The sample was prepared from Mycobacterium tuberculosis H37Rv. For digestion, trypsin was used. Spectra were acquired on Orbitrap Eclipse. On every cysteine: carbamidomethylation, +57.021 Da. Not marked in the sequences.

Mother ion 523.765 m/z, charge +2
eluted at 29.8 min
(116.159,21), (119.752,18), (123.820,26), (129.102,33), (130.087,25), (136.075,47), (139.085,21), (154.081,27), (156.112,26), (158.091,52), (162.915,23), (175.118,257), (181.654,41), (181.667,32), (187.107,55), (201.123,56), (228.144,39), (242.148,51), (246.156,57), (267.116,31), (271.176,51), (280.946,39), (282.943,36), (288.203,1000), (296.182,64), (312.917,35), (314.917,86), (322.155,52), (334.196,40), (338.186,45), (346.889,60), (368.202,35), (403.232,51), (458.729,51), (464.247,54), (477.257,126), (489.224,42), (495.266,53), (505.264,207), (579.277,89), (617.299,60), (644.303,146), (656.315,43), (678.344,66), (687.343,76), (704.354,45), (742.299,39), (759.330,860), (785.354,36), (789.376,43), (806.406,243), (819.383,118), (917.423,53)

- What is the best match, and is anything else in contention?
  #1 ARDSVDDIR (99%)

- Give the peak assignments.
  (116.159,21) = n/a, (119.752,18) = n/a, (123.820,26) = n/a, (129.102,33) = n/a, (130.087,25) = n/a, (136.075,47) = n/a, (139.085,21) = n/a, (154.081,27) = n/a, (156.112,26) = n/a, (158.091,52) = y1-NH3+, (162.915,23) = n/a, (175.118,257) = y1+, (181.654,41) = n/a, (181.667,32) = n/a, (187.107,55) = int SV, (201.123,56) = n/a, (228.144,39) = b2+, (242.148,51) = n/a, (246.156,57) = n/a, (267.116,31) = n/a, (271.176,51) = y2-NH3+, (280.946,39) = n/a, (282.943,36) = n/a, (288.203,1000) = y2+, (296.182,64) = n/a, (312.917,35) = n/a, (314.917,86) = n/a, (322.155,52) = n/a, (334.196,40) = n/a, (338.186,45) = n/a, (346.889,60) = n/a, (368.202,35) = n/a, (403.232,51) = y3+, (458.729,51) = n/a, (464.247,54) = n/a, (477.257,126) = n/a, (489.224,42) = n/a, (495.266,53) = n/a, (505.264,207) = n/a, (579.277,89) = n/a, (617.299,60) = n/a, (644.303,146) = b6+, (656.315,43) = n/a, (678.344,66) = n/a, (687.343,76) = y6-NH3+, (704.354,45) = y6+, (742.299,39) = b7-NH3+, (759.330,860) = b7+, (785.354,36) = n/a, (789.376,43) = n/a, (806.406,243) = n/a, (819.383,118) = y7+, (917.423,53) = n/a

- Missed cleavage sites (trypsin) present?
  It contains 1, located after R2.

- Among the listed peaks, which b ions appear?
  b2, b6 and b7.

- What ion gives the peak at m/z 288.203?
  Assignment for m/z 288.203: y2+, i.e. the last 2 residues (IR), charge 1+.

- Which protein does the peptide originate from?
  Calcium dodecin (secE2, Q6MX43), residues 28 to 36.